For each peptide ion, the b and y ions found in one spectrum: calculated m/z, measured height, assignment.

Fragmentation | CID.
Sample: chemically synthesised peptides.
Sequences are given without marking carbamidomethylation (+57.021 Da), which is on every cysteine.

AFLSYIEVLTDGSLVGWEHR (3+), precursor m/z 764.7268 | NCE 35
[219.113, 200] [b2], [332.197, 500] [b3], [419.229, 300] [b4], [520.767, 200] [y9++], [578.281, 500] [y10++], [582.292, 400] [b5], [627.300, 200] [y4], [628.805, 900] [y11++], [684.321, 300] [y5], [685.347, 1500] [y12++]
[695.376, 500] [b6], [734.881, 1400] [y13++], [783.390, 200] [y6], [799.402, 2700] [y14++], [824.419, 200] [b7], [855.944, 5498] [y15++], [923.487, 300] [b8], [937.476, 4299] [y16++], [980.992, 9702] [y17++], [1036.571, 400] [b9]
[1037.534, 10000] [y18++], [1040.527, 200] [y9], [1137.619, 100] [b10]

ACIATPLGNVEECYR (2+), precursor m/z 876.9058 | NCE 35
[338.182, 100] [y2], [345.159, 500] [b3], [416.196, 300] [b4], [498.213, 400] [y3], [517.244, 1100] [b5], [618.788, 400] [y10++], [627.255, 600] [y4], [669.311, 600] [y11++], [704.830, 100] [y12++], [727.381, 400] [b7]
[756.298, 900] [y5], [761.372, 700] [y13++], [784.402, 100] [b8], [855.367, 400] [y6], [969.409, 500] [y7], [997.514, 400] [b10], [1026.431, 1200] [y8], [1126.556, 300] [b11], [1139.515, 300] [y9], [1236.568, 10000] [y10]
[1255.599, 300] [b12], [1337.615, 2100] [y11], [1408.653, 1200] [y12], [1415.629, 200] [b13], [1578.693, 300] [b14]

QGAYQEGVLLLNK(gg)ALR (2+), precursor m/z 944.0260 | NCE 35
[288.203, 400] [y2], [359.240, 1000] [y3], [420.188, 400] [b4], [548.246, 200] [b5], [577.374, 200] [y9++], [601.378, 1899] [y4], [670.406, 200] [y11++], [677.289, 400] [b6], [715.421, 7598] [y5], [734.310, 600] [b7]
[800.428, 200] [b14++], [815.967, 6699] [y13++], [828.505, 8301] [y6], [833.379, 700] [b8], [851.486, 400] [y14++], [879.997, 400] [y15++], [941.589, 400] [y7], [1054.673, 10000] [y8], [1059.547, 900] [b10], [1153.742, 1400] [y9]
[1172.631, 700] [b11], [1210.763, 5898] [y10], [1286.674, 200] [b12], [1339.806, 3101] [y11], [1467.864, 800] [y12], [1528.812, 200] [b13], [1599.849, 200] [b14], [1630.927, 200] [y13], [1712.933, 500] [b15]

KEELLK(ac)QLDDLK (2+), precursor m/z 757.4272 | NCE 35
[258.145, 400] [b2], [260.197, 2800] [y2], [375.224, 1899] [y3], [387.187, 400] [b3], [456.263, 400] [b7++], [490.251, 1300] [y4], [500.271, 700] [b4], [507.795, 200] [y8++], [512.805, 300] [b8++], [564.337, 300] [y9++]
[603.335, 2300] [y5], [613.356, 2100] [b5], [627.832, 600] [b10++], [628.858, 600] [y10++], [684.374, 400] [b11++], [693.380, 1400] [y11++], [731.393, 3201] [y6], [783.461, 2900] [b6], [901.499, 5400] [y7], [911.520, 1600] [b7]
[1014.583, 3701] [y8], [1024.604, 2100] [b8], [1127.667, 2600] [y9], [1139.631, 4399] [b9], [1254.658, 10000] [b10], [1256.710, 3301] [y10], [1367.742, 3701] [b11], [1385.752, 3899] [y11]

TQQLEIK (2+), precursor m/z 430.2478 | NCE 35
[147.113, 700] [y1], [230.114, 3899] [b2], [260.197, 3000] [y2], [358.172, 700] [b3], [379.724, 400] [y6++], [389.239, 900] [y3], [471.256, 500] [b4], [502.324, 1500] [y4], [600.299, 1899] [b5], [630.382, 10000] [y5]
[713.383, 700] [b6], [758.441, 200] [y6]

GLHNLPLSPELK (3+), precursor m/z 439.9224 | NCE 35
[211.611, 200] [b4++], [243.650, 1899] [y4++], [260.197, 2200] [y2], [268.153, 600] [b5++], [287.166, 2400] [y5++], [308.172, 500] [b3], [316.679, 5098] [b6++], [373.221, 10000] [b7++], [389.239, 200] [y3], [392.234, 5000] [y7++]
[416.737, 9199] [b8++], [422.215, 800] [b4], [465.264, 100] [b9++], [486.292, 6499] [y4], [529.785, 1899] [b10++], [535.299, 3601] [b5], [573.324, 8599] [y5], [574.327, 2900] [y10++], [586.327, 400] [b11++], [630.869, 200] [y11++]
[632.352, 600] [b6], [686.408, 2000] [y6], [745.436, 1000] [b7], [783.461, 700] [y7], [832.468, 600] [b8]

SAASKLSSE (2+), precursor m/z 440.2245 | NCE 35
[148.060, 300] [y1], [159.076, 3401] [b2], [230.114, 1200] [b3], [235.092, 1100] [y2], [317.146, 800] [b4], [322.124, 400] [y3], [361.190, 1300] [y7++], [366.698, 200] [b8++], [396.709, 800] [y8++], [435.209, 700] [y4]
[558.325, 700] [b6], [563.304, 1000] [y5], [645.357, 1100] [b7], [650.336, 2900] [y6], [721.373, 10000] [y7], [732.389, 600] [b8]

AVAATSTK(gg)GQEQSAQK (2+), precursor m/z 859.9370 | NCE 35
[275.171, 600] [y2], [313.187, 400] [b4], [346.208, 500] [y3], [414.235, 600] [b5], [433.241, 2000] [y4], [438.215, 300] [y8++], [501.267, 300] [b6], [561.299, 1700] [y5], [579.791, 200] [b11++], [602.314, 200] [b7]
[609.807, 500] [y10++], [653.323, 400] [y11++], [687.336, 500] [b13++], [690.342, 3101] [y6], [703.847, 2400] [y12++], [722.855, 200] [b14++], [739.366, 2000] [y13++], [774.884, 5298] [y14++], [786.884, 300] [b15++], [818.400, 1200] [y7]
[824.418, 700] [y15++], [844.452, 2900] [b8], [875.422, 10000] [y8], [901.474, 300] [b9], [1029.532, 800] [b10], [1117.560, 3799] [y9], [1158.575, 900] [b11], [1218.607, 2300] [y10], [1286.634, 1400] [b12], [1305.639, 3401] [y11]
[1373.666, 400] [b13], [1406.687, 1100] [y12], [1444.703, 800] [b14], [1477.724, 200] [y13], [1572.761, 800] [b15]

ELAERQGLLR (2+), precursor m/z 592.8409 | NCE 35
[175.119, 789] [y1], [243.134, 263] [b2], [288.203, 526] [y2], [371.738, 5264] [y6++], [401.287, 526] [y3], [436.259, 263] [y7++], [458.309, 1578] [y4], [471.778, 789] [y8++], [528.320, 10000] [y9++], [586.367, 1842] [y5]
[599.315, 526] [b5], [727.373, 263] [b6], [784.395, 526] [b7], [897.479, 1316] [b8], [1010.563, 3948] [b9]

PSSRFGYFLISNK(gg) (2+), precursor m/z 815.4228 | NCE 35
[261.156, 1200] [y1], [375.199, 1200] [y2], [428.225, 500] [b4], [462.231, 4099] [y3], [471.727, 100] [b8++], [528.280, 200] [y8++], [575.315, 1801] [y4], [584.811, 100] [b10++], [601.814, 100] [y9++], [628.327, 200] [b11++]
[632.315, 400] [b6], [679.864, 100] [y10++], [685.349, 500] [b12++], [688.399, 900] [y5], [723.380, 500] [y11++], [766.896, 500] [y12++], [795.378, 1600] [b7], [835.467, 700] [y6], [942.447, 1700] [b8], [998.531, 300] [y7]
[1055.552, 3501] [y8], [1168.615, 10000] [b10], [1202.620, 300] [y9], [1255.647, 1400] [b11], [1369.690, 1500] [b12]

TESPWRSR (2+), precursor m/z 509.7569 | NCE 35
[175.119, 300] [y1], [231.098, 600] [b2], [262.151, 300] [y2], [318.130, 200] [b3], [351.196, 900] [y5++], [394.712, 10000] [y6++], [418.252, 100] [y3], [459.233, 200] [y7++], [601.262, 200] [b5], [701.384, 200] [y5]
[757.363, 300] [b6], [788.416, 200] [y6], [844.395, 400] [b7]

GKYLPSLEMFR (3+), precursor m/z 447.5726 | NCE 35
[175.119, 2222] [y1], [186.124, 667] [b2], [227.118, 1667] [y3++], [280.166, 889] [b5++], [291.639, 2001] [y4++], [322.187, 3001] [y2], [323.682, 2111] [b6++], [348.181, 5000] [y5++], [349.187, 333] [b3], [380.224, 9891] [b7++]
[440.223, 10000] [y7++], [453.228, 4333] [y3], [462.271, 8112] [b4], [496.765, 1000] [y8++], [510.265, 1890] [b9++], [559.324, 445] [b5], [578.297, 667] [y9++], [582.270, 9333] [y4], [642.344, 1222] [y10++], [646.356, 1556] [b6]
[695.354, 1000] [y5], [759.440, 1778] [b7], [782.387, 555] [y6], [888.483, 445] [b8]

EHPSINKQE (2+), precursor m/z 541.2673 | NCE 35
[259.632, 555] [y4++], [267.109, 4167] [b2], [276.119, 833] [y2], [364.162, 555] [b3], [408.217, 833] [y7++], [467.741, 833] [b8++], [476.746, 1111] [y8++], [518.257, 1111] [y4], [718.373, 278] [y6], [806.416, 1111] [b7]
[815.426, 10000] [y7]